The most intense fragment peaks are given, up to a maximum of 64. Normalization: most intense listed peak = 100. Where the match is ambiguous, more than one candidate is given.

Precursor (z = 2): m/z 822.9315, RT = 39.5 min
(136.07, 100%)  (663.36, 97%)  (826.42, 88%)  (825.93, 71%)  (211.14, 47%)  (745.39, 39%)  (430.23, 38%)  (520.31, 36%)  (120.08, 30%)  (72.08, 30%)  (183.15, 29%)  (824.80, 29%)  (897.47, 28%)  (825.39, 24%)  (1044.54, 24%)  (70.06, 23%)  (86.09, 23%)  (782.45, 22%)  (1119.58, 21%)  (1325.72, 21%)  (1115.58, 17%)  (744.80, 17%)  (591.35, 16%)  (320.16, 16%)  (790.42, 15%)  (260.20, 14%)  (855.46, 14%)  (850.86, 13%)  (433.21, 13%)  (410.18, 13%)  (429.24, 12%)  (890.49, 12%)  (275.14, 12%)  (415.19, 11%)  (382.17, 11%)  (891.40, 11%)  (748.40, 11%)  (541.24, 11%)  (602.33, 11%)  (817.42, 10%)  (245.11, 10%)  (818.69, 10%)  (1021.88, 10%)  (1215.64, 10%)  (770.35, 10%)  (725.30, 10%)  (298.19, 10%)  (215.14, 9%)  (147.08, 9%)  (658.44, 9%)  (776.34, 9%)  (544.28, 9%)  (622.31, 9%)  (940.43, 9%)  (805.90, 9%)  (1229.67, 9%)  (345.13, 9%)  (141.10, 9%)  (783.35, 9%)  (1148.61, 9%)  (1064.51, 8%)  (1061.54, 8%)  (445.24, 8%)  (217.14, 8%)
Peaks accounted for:
430.23  y4
782.45  y8
897.47  y9 +D
1044.54  y10 +F
1115.58  y11 +A
1325.72  y13 +PI
663.36  y13++
320.16  b3 +GVY
748.40  b7
1215.64  b12
245.11  y2-NH3
445.24  YPIA internal
544.28  PIAFD internal
70.06  Imm-P
72.08  Imm-V
86.09  Imm-L/I
120.08  Imm-F
136.07  Imm-Y
Potential peptides:
- GVYPIAFDPAALPADK (very likely)
Modified residues: none
Formula: C78H117N17O22
Calculated monoisotopic mass: 1643.8559 Da
Precursor error: -4.5 ppm
Matched intensity: 40%
From protein: Pyruvate kinase (pykA, Q88N54)
Location: 420-435
Taxon: Pseudomonas putida
Observed mass: 1643.848 Da
Stretches of unproven order: G1-Y3, P4-I5, P9-L12, P13-K16

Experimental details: Species: Pseudomonas putida KT2440. Recorded for this sample: strain: KT2440; material: cell pellet; time: 10 hours. The protein sample was treated with trypsin for digestion. Source instrument: 6550 iFunnel Q-TOF LC/MS.